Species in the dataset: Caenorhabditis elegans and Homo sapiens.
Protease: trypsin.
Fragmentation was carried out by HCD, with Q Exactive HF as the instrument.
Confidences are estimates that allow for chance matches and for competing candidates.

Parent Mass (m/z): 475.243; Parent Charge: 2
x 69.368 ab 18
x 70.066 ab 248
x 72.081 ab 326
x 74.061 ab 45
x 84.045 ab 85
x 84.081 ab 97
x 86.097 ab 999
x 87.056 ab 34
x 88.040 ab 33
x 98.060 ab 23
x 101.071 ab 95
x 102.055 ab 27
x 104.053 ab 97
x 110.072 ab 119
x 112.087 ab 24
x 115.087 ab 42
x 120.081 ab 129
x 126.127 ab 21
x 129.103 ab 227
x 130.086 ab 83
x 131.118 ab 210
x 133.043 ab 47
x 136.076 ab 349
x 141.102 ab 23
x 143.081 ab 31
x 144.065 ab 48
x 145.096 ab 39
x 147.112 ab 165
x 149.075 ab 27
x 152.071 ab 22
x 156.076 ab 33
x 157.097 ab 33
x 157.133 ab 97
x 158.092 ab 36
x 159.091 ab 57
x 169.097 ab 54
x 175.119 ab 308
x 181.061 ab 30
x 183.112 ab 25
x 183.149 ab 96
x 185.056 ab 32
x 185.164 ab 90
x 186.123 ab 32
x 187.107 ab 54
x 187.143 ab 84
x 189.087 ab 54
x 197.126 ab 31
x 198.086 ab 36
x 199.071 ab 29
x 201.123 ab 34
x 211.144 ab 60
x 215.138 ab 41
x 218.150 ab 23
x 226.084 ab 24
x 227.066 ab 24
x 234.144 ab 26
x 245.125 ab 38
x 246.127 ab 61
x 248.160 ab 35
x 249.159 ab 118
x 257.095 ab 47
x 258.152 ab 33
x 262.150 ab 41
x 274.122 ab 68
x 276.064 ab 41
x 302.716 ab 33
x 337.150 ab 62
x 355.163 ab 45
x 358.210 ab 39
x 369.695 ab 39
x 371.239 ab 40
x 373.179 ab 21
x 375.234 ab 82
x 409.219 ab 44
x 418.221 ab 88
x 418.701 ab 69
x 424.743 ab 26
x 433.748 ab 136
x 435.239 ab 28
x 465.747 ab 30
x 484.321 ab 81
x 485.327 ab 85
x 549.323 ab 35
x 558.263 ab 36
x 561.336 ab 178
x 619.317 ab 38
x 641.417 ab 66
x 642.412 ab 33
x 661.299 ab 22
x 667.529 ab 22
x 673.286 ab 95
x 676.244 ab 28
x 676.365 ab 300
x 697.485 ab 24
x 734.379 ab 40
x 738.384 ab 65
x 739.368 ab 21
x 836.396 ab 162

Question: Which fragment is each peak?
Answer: immonium V 72.081 | immonium L/I 86.097 | immonium D 88.040 | immonium R-NH3 112.087 | immonium C(cam) 133.043 | y1-NH3 158.092 | y1 175.119 | y2-NH3 245.125 | a2 246.127 | y2 262.150 | b2 274.122 | y3-NH3 358.210 | y3 375.234 | y7++ 418.701 | y5 561.336 | y6 676.365 | y7 836.396

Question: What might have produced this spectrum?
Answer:
1. LC(cam)DSVLSR (99%)

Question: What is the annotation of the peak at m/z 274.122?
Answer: m/z 274.122 corresponds to b2, i.e. the first 2 residues (LC), charge 1+.

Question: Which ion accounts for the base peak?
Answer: The signal at m/z 86.097 corresponds to immonium L/I, namely the immonium ion of leucine or isoleucine.

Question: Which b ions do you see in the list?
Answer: b2.